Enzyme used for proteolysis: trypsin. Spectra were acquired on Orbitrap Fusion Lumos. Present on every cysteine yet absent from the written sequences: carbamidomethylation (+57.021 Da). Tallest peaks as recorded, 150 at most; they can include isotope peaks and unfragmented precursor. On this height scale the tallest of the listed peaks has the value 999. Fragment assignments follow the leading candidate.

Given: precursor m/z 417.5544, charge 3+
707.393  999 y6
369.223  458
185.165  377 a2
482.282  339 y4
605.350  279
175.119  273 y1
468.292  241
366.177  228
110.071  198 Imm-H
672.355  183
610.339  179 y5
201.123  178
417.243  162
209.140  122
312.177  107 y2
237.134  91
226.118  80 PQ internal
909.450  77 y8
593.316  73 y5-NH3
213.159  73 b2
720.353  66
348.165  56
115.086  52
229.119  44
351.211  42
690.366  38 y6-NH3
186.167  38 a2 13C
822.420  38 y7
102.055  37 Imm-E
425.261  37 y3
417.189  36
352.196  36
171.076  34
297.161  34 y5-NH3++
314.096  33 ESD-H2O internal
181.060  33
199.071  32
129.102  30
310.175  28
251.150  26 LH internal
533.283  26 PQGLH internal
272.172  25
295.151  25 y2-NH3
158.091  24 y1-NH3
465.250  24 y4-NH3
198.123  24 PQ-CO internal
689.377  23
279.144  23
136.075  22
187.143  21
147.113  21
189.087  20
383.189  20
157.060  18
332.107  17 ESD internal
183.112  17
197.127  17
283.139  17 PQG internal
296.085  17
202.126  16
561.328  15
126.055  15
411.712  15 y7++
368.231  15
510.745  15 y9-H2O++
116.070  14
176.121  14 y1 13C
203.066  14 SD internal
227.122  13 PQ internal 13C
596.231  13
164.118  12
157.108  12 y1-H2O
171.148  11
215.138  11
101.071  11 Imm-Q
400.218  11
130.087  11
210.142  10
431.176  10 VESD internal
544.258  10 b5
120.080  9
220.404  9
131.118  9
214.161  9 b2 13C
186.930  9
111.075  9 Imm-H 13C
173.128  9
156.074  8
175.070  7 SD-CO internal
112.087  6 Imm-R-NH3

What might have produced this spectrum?
LVESDPQGLHR
How sure: 0.99
Looks chimeric with: DIHVPPR, 2+, precursor 417.24. Ions: 229.12 b2, 272.17 y2, 366.18 b3, 369.22 y3, 468.29 y4, 605.35 y5